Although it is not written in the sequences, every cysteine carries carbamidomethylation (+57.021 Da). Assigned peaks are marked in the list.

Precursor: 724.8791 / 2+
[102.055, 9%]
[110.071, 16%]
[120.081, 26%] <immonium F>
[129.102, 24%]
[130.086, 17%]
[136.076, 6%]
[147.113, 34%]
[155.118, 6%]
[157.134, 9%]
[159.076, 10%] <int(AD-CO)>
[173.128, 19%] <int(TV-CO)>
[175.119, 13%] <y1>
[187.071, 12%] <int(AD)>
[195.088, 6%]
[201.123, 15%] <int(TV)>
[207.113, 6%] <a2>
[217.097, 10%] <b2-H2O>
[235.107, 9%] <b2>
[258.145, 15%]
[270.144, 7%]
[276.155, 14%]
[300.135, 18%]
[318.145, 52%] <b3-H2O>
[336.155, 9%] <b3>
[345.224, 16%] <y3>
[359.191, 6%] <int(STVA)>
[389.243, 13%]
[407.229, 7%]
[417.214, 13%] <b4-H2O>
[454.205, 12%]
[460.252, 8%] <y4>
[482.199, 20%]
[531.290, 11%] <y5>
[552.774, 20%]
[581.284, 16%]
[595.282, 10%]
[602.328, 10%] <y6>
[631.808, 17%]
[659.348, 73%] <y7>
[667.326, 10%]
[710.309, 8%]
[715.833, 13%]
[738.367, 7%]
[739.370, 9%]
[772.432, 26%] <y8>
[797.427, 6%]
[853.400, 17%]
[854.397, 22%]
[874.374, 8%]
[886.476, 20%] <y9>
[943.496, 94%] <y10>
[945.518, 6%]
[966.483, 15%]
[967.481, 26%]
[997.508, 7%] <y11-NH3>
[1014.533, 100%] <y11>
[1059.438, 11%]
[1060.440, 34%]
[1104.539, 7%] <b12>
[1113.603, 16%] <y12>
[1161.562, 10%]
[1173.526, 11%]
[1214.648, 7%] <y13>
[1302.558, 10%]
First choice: FSTVAGNLGAADAVR
ID confidence: confident, 99%
Competing matches: nothing close
PTMs: none
Theoretical neutral mass: 1447.7419 Da
Precursor error: +1.2 ppm
Explained intensity: 53%
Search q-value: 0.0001

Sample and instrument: For digestion, trypsin was used. Which instrument and fragmentation? Orbitrap Exploris 480 and HCD.